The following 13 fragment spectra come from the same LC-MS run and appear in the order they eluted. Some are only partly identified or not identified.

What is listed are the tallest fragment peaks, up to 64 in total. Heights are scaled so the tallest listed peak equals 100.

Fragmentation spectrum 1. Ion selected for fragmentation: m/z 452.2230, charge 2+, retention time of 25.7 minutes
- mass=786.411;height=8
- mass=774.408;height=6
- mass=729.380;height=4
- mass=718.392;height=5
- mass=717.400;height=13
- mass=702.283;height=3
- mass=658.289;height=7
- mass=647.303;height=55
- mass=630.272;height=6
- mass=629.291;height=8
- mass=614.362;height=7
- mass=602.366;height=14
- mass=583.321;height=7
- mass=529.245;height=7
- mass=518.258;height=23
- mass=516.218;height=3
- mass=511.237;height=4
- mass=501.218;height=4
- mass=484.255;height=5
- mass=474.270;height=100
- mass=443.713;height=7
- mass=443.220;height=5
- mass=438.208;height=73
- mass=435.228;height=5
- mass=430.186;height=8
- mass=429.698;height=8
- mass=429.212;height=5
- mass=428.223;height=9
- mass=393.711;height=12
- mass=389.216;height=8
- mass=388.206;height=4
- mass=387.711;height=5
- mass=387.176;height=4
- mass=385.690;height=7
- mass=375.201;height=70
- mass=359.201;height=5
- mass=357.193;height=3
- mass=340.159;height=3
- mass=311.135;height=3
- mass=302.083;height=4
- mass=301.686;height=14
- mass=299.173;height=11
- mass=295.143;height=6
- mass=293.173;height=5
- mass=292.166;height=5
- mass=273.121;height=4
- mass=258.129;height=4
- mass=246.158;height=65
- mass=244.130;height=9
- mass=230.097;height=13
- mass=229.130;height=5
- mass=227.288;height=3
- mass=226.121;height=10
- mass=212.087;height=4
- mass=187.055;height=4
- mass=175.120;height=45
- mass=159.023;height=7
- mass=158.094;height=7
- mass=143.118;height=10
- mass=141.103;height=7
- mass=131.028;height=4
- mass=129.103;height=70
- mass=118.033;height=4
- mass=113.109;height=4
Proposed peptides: no peptide assigned

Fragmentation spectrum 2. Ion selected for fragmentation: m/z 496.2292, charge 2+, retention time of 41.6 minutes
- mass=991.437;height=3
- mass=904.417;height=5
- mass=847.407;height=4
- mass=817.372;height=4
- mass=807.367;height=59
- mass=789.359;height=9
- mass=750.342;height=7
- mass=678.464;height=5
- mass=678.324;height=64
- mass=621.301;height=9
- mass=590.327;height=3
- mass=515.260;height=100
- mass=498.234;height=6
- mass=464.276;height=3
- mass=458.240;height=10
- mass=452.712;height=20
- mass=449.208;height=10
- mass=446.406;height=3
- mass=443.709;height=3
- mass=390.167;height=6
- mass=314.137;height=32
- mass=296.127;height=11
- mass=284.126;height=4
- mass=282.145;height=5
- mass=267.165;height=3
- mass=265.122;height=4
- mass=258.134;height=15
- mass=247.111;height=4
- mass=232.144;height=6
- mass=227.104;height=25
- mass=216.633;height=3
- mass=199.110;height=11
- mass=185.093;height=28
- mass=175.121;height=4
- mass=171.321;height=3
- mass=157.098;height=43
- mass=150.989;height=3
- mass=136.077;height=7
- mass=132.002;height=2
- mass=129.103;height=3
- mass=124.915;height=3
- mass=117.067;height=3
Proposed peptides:
* SPEYPE[Carbamidomethyl]GR (0.75)
Peak identities: 136.077 = imm Y | 157.098 = a2 | 175.121 = y1 | 185.093 = b2 | 199.110 = int. PE-CO | 227.104 = int. PE | 232.144 = y2 | 258.134 = y4²⁺ | 284.126 = int. PE[Carbamidomethyl] | 296.127 = b3-H2O | 314.137 = b3 | 390.167 = int. PEY | 443.709 = y7-H2O²⁺ | 452.712 = y7²⁺ | 498.234 = y4-NH3 | 515.260 = y4 | 678.324 = y5 | 789.359 = y6-H2O | 807.367 = y6 | 904.417 = y7

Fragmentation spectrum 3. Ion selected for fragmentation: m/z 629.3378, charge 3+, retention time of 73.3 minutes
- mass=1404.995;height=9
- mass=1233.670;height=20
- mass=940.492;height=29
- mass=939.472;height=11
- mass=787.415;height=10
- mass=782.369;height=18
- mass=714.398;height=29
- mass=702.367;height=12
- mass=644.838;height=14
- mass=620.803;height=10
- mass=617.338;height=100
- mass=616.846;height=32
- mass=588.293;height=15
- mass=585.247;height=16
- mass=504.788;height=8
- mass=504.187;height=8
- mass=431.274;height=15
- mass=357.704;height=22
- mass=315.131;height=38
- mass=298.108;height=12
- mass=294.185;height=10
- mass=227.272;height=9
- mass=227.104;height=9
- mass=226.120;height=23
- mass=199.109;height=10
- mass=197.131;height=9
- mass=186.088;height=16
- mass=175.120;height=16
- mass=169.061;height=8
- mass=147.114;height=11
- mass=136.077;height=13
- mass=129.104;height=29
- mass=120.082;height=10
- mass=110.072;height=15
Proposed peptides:
* ANELPQPPVPEPAN[Deamidated]AGKR (0.35)
Peak identities: 169.061 = b2-NH3 | 175.120 = y1 | 186.088 = b2 | 197.131 = int. PV | 199.109 = int. PE-CO | 226.120 = int. PQ | 227.104 = int. PE | 294.185 = int. PPV | 298.108 = b3-NH3 | 315.131 = b3 | 357.704 = y7²⁺ | 431.274 = y4 | 617.338 = y6 | 714.398 = y7 | 940.492 = y9 | 1233.670 = y12

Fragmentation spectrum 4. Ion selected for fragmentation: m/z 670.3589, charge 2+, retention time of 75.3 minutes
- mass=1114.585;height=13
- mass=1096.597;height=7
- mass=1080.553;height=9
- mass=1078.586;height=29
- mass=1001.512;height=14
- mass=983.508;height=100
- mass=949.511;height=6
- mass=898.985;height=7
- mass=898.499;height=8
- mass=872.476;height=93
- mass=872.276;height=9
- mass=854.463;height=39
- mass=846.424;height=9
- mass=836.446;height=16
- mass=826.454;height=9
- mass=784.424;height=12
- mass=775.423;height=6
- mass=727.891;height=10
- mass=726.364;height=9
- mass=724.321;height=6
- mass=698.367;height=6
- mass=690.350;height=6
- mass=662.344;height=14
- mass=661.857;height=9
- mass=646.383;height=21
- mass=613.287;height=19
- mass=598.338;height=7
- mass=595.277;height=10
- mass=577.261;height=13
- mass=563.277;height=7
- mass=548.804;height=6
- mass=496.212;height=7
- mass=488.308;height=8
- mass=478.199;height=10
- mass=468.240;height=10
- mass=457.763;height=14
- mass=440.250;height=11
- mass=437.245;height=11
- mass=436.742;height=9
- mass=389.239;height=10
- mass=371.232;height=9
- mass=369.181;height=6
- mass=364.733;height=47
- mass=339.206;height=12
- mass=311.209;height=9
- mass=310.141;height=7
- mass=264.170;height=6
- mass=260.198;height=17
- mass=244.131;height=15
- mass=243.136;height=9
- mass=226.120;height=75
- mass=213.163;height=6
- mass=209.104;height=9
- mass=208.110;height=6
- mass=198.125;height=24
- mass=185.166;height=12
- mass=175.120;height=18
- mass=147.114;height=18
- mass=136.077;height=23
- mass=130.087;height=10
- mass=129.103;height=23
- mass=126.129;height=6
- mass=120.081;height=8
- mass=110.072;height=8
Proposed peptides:
* GSVLE[Dehydrated]PEGTVEIK (0.40)
* GS[Dehydrated]VLEPEGTVEIK (0.35)
The peaks do not settle the modification site.
Peak identities (top candidate): 129.103 = y1-H2O | 130.087 = y1-NH3 | 147.114 = y1 | 185.166 = int. VL-CO | 213.163 = int. VL | 226.120 = b3-H2O | 243.136 = int. EI | 244.131 = b3 | 260.198 = y2 | 339.206 = b4-H2O | 371.232 = y3-H2O | 389.239 = y3 | 436.742 = y8²⁺ | 440.250 = a5 | 468.240 = b5 | 488.308 = y4 | 548.804 = y10²⁺ | 598.338 = y11²⁺ | 613.287 = int. PEGTVE | 646.383 = y6 | 661.857 = prec-NH3²⁺ | 775.423 = y7 | 854.463 = y8-H2O | 872.476 = y8 | 983.508 = y9 | 1078.586 = y10-H2O | 1096.597 = y10

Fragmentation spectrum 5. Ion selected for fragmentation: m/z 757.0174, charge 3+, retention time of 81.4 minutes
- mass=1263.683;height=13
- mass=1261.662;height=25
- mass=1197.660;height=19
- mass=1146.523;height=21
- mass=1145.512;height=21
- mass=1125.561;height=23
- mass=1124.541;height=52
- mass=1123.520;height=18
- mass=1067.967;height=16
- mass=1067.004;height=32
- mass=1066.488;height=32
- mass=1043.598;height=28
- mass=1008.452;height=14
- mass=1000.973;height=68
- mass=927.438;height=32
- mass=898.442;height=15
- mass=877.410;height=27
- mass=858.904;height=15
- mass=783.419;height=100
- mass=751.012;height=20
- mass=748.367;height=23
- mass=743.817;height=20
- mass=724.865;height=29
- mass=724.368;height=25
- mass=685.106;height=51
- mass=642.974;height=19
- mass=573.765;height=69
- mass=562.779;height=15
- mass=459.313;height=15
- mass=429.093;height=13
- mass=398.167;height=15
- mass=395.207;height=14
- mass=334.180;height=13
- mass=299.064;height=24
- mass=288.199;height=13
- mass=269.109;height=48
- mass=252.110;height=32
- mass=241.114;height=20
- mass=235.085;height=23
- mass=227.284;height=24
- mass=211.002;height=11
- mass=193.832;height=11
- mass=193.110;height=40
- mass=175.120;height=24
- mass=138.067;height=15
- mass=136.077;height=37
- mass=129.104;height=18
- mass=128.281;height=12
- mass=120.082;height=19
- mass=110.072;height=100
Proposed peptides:
* HMFHVAWVDPEDPYKGYR, carrying a sodium ion in place of a proton (+21.982 Da) at an undetermined site (0.90)
Peak identities: 110.072 = imm H | 120.082 = imm F | 136.077 = imm Y | 175.120 = y1 | 241.114 = a2 | 269.109 = b2 | 395.207 = y3 | 398.167 = b3-H2O | 573.765 = y9²⁺ | 743.817 = b12²⁺ | 751.012 = prec-H2O³⁺ | 783.419 = y6 | 858.904 = y14²⁺ | 898.442 = y7 | 927.438 = y15²⁺ | 1000.973 = y16²⁺ | 1066.488 = y17²⁺ | 1123.520 = b9 | 1146.523 = y9

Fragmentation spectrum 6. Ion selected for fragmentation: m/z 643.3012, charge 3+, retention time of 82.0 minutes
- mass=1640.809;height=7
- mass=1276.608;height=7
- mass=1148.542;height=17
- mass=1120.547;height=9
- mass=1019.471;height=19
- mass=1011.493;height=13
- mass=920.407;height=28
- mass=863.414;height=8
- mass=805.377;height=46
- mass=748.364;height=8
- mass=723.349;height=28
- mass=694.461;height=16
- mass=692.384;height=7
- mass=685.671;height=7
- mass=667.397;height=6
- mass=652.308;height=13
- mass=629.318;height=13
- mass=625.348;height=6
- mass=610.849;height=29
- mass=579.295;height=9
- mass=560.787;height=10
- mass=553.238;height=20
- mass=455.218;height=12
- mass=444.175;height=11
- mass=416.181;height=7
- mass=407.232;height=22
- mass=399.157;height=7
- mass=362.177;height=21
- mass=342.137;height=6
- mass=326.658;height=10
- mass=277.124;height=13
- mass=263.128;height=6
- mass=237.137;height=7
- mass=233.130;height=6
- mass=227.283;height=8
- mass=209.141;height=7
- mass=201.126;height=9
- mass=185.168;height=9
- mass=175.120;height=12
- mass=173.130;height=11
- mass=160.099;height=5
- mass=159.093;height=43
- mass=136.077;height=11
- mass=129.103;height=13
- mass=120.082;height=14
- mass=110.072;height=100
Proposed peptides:
* HMFHVAWVDPE[Carbamidomethyl]DPYK (0.40)
* HMFHVAWVDPED[Carbamidomethyl]PYK (0.30)
The peaks do not settle the modification site.
Peak identities (top candidate): 110.072 = imm H | 120.082 = imm F | 129.103 = y1-H2O | 136.077 = imm Y | 159.093 = imm W | 209.141 = int. HV-CO | 237.137 = int. HV | 277.124 = b4²⁺ | 326.658 = b5²⁺ | 362.177 = b6²⁺ | 399.157 = int. DPE[Carbamidomethyl] | 407.232 = y3 | 416.181 = b3 | 455.218 = b7²⁺ | 553.238 = b4 | 652.308 = b5 | 723.349 = b6 | 748.364 = y12-NH3²⁺ | 805.377 = y6 | 920.407 = y7 | 1019.471 = y8 | 1276.608 = y10

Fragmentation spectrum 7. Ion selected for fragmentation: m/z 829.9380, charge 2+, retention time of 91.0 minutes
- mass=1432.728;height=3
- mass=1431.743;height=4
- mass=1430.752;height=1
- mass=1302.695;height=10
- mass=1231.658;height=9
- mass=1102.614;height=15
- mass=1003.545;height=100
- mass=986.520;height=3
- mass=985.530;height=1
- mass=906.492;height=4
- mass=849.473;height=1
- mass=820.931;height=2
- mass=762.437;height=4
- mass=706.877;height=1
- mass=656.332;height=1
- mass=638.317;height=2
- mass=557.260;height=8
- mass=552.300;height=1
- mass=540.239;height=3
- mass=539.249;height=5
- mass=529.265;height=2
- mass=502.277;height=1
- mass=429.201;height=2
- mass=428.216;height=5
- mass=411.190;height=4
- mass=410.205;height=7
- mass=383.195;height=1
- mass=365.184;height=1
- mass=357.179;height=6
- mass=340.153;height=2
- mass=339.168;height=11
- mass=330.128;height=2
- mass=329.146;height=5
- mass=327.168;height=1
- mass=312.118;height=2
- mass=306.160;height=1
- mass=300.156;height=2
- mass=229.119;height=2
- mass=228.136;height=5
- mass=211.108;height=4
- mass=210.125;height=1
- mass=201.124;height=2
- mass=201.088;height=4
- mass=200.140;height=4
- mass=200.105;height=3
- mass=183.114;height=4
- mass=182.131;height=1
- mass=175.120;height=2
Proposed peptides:
* QVQ[Deamidated]AEVPGSPIFVMR (0.95)
Peak identities: 175.120 = y1 | 200.140 = a2 | 201.088 = int. Q[Deamidated]A | 201.124 = int. VQ[Deamidated]-CO | 210.125 = b2-H2O | 211.108 = b2-NH3 | 228.136 = b2 | 229.119 = int. VQ[Deamidated] | 300.156 = int. VQ[Deamidated]A | 306.160 = y2 | 339.168 = b3-H2O | 340.153 = b3-NH3 | 357.179 = b3 | 383.195 = int. EVPG | 410.205 = b4-H2O | 411.190 = b4-NH3 | 428.216 = b4 | 429.201 = int. VQ[Deamidated]AE | 502.277 = y9²⁺ | 529.265 = a5 | 539.249 = b5-H2O | 540.239 = b5-NH3 | 552.300 = y4 | 557.260 = b5 | 638.317 = b6-H2O | 656.332 = b6 | 762.437 = y6 | 820.931 = prec-H2O²⁺ | 849.473 = y7 | 906.492 = y8 | 985.530 = y9-H2O | 986.520 = y9-NH3 | 1003.545 = y9 | 1102.614 = y10 | 1231.658 = y11 | 1302.695 = y12 | 1431.743 = y13

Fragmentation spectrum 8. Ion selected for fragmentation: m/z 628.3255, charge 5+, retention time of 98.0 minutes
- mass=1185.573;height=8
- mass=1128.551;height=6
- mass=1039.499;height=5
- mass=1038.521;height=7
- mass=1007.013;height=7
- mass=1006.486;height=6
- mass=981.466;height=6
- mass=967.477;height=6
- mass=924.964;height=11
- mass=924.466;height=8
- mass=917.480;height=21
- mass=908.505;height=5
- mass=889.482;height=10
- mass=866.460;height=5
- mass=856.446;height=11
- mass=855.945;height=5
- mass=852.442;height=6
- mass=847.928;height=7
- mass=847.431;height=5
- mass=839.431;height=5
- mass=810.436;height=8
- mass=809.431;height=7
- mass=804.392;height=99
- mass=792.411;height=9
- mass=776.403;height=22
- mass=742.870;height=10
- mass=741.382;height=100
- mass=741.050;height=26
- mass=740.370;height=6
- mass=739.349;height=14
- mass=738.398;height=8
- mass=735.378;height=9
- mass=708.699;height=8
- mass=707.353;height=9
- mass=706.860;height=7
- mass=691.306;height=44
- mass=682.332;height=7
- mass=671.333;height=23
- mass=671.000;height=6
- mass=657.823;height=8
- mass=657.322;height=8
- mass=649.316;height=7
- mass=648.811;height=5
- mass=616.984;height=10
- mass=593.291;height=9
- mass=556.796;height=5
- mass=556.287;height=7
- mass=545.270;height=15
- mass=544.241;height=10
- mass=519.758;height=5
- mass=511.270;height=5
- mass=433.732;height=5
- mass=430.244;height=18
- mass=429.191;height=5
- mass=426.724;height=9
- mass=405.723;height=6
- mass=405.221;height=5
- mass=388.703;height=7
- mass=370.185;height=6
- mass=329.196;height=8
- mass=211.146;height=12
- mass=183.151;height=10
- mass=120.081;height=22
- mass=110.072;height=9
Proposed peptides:
* EREEFLIPIYHQVAVQFADLH[Carbamidomethyl]DTPGR (0.75)
Peak identities: 110.072 = imm H | 120.081 = imm F | 183.151 = int. IP-CO | 211.146 = int. IP | 329.196 = y3 | 370.185 = y6²⁺ | 426.724 = y7²⁺ | 429.191 = int. YHQ | 430.244 = y4 | 511.270 = int. PIYH | 519.758 = y9²⁺ | 544.241 = b4 | 545.270 = y5 | 593.291 = y10²⁺ | 648.811 = y11-NH3²⁺ | 649.316 = y11-NH3²⁺ iso1 | 657.322 = y11²⁺ | 657.823 = y11²⁺ iso1 | 671.000 = y17³⁺ | 691.306 = b5 | 706.860 = y12²⁺ | 708.699 = y18³⁺ | 738.398 = int. PIYHQV | 739.349 = y6 | 741.050 = y19³⁺ | 776.403 = a6 | 804.392 = b6 | 847.431 = y15-NH3²⁺ | 847.928 = y15-NH3²⁺ iso1 | 852.442 = y7 | 855.945 = y15²⁺ | 889.482 = a7 | 917.480 = b7 | 924.466 = y16²⁺ | 924.964 = y16²⁺ iso1 | 967.477 = y8 | 1038.521 = y9 | 1185.573 = y10

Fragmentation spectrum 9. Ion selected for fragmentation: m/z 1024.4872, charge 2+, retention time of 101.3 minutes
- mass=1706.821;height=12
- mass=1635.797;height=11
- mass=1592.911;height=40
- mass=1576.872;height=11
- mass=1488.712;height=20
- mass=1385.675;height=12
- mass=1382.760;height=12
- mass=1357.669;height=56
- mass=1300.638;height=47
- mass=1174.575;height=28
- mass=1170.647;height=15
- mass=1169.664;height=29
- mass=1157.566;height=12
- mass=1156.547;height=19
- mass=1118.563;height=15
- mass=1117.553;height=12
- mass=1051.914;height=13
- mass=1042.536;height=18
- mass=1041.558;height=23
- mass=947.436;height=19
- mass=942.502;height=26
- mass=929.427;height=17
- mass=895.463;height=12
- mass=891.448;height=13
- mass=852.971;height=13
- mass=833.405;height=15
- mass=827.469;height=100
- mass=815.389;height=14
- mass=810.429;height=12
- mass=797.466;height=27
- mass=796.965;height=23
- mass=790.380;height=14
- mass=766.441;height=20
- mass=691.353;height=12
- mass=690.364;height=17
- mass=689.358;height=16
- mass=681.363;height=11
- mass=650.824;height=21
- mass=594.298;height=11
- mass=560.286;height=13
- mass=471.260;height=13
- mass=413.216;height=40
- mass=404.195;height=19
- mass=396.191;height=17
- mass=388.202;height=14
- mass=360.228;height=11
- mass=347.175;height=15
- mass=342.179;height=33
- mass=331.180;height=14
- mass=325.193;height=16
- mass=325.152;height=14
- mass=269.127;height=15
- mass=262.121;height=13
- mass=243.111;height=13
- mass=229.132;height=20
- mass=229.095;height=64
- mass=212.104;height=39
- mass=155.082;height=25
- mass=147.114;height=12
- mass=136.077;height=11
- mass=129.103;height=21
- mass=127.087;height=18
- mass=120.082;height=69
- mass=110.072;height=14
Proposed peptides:
* [Carbamidomethyl]-NGIAFMGPPSQAMWALGDK (0.25)
Peak identities: 120.082 = imm F | 129.103 = y1-H2O | 147.114 = y1 | 229.095 = b2 | 325.152 = b3-NH3 | 342.179 = b3 | 396.191 = b4-NH3 | 413.216 = b4 | 560.286 = b5 | 650.824 = y12²⁺ | 689.358 = y6 | 891.448 = y8 | 1157.566 = b11 | 1300.638 = y12 | 1357.669 = y13 | 1488.712 = y14 | 1635.797 = y15 | 1706.821 = y16

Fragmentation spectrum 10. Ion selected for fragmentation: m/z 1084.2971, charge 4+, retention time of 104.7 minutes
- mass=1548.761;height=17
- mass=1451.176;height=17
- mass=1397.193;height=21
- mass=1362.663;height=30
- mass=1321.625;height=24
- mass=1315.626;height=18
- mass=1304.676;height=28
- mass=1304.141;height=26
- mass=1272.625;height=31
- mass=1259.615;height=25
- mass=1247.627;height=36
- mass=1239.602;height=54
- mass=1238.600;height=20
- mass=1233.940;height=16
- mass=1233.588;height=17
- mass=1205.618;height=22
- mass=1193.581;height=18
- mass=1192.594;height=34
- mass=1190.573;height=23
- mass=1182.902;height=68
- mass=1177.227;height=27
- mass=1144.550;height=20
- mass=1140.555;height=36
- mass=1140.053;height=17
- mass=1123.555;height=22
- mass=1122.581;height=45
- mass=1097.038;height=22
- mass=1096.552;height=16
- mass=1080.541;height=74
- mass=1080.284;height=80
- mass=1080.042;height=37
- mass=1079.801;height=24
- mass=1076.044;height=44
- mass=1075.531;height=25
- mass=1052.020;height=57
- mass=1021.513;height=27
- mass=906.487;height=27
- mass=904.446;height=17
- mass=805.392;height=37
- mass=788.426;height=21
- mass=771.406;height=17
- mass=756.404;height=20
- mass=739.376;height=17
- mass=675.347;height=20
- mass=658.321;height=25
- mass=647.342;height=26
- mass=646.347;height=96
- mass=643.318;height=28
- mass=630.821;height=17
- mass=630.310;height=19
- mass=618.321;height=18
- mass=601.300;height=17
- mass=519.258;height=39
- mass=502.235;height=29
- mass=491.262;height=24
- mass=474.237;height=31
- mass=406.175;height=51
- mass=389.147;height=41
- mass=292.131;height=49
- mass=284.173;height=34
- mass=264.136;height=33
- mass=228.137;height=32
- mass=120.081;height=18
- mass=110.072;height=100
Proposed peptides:
* QYNIVGLHTNID[Dehydrated]FLLNLSGHPEFEAGNVHTDFIPQHHK (0.35)
Peak identities: 110.072 = imm H | 120.081 = imm F | 264.136 = a2 | 284.173 = y2 | 292.131 = b2 | 389.147 = b3-NH3 | 406.175 = b3 | 491.262 = a4 | 502.235 = b4-NH3 | 519.258 = b4 | 601.300 = b5-NH3 | 618.321 = b5 | 630.310 = y10²⁺ | 646.347 = y5 | 658.321 = b6-NH3 | 675.347 = b6 | 771.406 = b7-NH3 | 788.426 = b7 | 906.487 = y7 | 1021.513 = y8 | 1052.020 = y18²⁺ | 1079.801 = prec-H2O⁴⁺ | 1080.042 = prec-NH3⁴⁺ | 1080.284 = prec-NH3⁴⁺ iso1 | 1080.541 = prec-NH3⁴⁺ iso2 | 1122.581 = y9 | 1123.555 = b10-NH3 | 1140.053 = y20-H2O²⁺ | 1140.555 = y20-NH3²⁺ | 1182.902 = y31³⁺ | 1192.594 = b32³⁺ | 1239.602 = y33³⁺ | 1259.615 = y10 | 1272.625 = y34³⁺ | 1362.663 = y24²⁺

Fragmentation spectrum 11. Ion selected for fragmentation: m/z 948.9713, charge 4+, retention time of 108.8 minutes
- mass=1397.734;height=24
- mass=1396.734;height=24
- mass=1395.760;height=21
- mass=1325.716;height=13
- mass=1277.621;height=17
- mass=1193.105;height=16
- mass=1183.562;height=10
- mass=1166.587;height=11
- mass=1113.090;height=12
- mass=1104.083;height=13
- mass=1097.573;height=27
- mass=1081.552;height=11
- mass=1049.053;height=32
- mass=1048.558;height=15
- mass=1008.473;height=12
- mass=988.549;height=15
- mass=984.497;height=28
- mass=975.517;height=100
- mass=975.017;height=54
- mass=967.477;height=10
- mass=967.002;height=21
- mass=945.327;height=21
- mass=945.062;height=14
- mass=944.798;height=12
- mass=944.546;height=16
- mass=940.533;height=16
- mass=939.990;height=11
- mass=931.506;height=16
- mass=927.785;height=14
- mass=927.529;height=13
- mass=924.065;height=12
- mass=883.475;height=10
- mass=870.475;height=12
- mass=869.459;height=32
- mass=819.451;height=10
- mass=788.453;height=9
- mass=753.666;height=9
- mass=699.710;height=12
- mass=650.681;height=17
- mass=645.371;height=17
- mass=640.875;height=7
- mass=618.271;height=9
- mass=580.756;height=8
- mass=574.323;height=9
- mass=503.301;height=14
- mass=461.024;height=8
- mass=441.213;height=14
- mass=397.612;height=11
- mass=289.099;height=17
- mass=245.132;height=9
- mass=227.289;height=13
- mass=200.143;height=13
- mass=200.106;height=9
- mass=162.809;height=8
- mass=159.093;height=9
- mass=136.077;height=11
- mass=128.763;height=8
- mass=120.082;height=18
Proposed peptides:
* EMAQYASNITSVLC[Carbamidomethyl]QFPSQQIAN[Deamidated]ILDSHAATLNR (0.75)
* EMAQYASNITSVLC[Carbamidomethyl]QFPSQQ[Deamidated]IANILDSHAATLNR (0.10)
The peaks do not settle the modification site.
Peak identities (top candidate): 120.082 = imm F | 136.077 = imm Y | 200.106 = int. AQ | 245.132 = int. FP | 289.099 = int. C[Carbamidomethyl]Q | 441.213 = int. PSQQ | 503.301 = y4 | 645.371 = y6 | 650.681 = y18³⁺ | 699.710 = y19³⁺ | 819.451 = y15²⁺ | 869.459 = y8 | 883.475 = y16²⁺ | 967.002 = y18-NH3²⁺ | 967.477 = y9-NH3 | 975.517 = y18²⁺ | 984.497 = y9 | 1049.053 = y19²⁺ | 1097.573 = y10 | 1104.083 = y20-H2O²⁺ | 1113.090 = y20²⁺ | 1193.105 = y21²⁺ | 1396.734 = y13 | 1397.734 = y13 iso1

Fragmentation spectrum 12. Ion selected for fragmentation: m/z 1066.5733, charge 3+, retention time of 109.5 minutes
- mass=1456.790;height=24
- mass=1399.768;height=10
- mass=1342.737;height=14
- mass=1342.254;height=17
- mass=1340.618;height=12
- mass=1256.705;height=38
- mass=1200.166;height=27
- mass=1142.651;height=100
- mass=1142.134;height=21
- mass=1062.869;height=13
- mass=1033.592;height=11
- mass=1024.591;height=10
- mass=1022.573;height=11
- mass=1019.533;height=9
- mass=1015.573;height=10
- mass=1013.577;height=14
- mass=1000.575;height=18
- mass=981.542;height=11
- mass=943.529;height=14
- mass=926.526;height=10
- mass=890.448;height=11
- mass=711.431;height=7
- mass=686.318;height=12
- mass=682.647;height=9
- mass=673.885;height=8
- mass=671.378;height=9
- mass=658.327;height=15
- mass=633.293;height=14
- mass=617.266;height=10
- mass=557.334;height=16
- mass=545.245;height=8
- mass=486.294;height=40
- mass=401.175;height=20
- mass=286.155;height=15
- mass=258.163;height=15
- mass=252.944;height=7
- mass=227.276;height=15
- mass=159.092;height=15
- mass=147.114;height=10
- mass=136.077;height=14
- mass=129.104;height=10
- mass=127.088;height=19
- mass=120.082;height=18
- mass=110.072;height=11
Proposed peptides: unidentified

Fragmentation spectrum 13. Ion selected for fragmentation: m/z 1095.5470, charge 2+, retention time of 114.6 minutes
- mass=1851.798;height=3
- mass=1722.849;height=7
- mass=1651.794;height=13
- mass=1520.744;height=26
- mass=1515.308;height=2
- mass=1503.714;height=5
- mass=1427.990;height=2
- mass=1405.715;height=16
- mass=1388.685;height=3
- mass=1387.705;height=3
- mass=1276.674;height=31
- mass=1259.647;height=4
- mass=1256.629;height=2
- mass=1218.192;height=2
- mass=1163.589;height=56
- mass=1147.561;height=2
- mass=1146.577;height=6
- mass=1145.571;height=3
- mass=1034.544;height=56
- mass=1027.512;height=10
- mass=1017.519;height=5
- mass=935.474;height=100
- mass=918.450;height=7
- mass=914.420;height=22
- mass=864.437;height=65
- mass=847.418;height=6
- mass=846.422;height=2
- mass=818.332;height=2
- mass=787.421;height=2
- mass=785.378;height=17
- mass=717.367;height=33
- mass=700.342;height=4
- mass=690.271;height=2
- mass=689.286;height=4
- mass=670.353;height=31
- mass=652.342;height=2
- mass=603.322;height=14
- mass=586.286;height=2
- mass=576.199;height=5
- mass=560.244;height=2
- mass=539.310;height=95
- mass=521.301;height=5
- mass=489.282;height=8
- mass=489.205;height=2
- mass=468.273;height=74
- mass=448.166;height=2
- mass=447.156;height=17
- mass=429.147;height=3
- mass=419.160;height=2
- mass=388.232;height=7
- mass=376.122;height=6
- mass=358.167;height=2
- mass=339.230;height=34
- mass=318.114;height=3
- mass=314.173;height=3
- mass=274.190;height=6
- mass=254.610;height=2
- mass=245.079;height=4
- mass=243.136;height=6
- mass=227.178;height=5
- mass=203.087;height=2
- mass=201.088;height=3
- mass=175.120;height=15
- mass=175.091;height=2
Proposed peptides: no reliable match

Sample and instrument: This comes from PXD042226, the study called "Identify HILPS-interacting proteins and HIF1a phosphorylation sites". Sampled organism(s): Homo sapiens. Digestion: trypsin. Instrument = Q Exactive; fragmentation = HCD.